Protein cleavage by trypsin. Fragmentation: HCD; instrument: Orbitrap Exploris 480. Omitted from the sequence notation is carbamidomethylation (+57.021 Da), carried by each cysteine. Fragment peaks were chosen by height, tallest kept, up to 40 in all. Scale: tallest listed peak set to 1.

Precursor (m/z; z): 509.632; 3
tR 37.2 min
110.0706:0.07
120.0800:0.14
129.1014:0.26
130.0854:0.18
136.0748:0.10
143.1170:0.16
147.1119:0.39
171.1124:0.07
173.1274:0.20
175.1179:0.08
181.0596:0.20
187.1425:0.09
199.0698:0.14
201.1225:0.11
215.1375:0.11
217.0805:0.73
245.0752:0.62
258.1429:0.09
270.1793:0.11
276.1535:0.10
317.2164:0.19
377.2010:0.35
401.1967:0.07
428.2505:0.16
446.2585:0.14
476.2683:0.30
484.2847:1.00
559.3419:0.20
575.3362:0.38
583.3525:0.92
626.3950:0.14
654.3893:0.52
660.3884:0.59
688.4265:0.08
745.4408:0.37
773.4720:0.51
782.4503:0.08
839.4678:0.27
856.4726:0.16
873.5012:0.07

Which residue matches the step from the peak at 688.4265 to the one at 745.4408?
A gap of 57.0143 fits glycine (G), residue mass 57.0215.

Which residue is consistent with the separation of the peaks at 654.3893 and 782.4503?
Observed 128.0610, residue mass 128.0586, matched to glutamine (Q).

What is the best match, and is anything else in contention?
* RLVDVAQGIVVTEK (near certain, 99%)

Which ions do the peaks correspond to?
| m/z | ion |
|---|---|
| 484.28 | b4+ |
| 583.35 | b5+ |
| 654.39 | b6+ |
| 147.11 | y1+ |
| 575.34 | y5+ |
| 745.44 | y7+ |
| 377.20 | y3+ |
| 476.27 | y4+ |
| 839.47 | b8+ |
| 129.10 | y1-H2O+ |
| 173.13 | internal VT-CO |
| 130.09 | y1-NH3+ |
| 856.47 | y8-NH3+ |
| 428.25 | y8-H2O++ |
| 143.12 | internal VA-CO |
| 626.40 | a6+ |
| 201.12 | internal VT |
| 270.18 | internal GIV |
| 276.15 | y2+ |
| 258.14 | y2-H2O+ |
| 688.43 | y6+ |
| 782.45 | b7+ |
| 171.11 | internal VA |
| 873.50 | y8+ |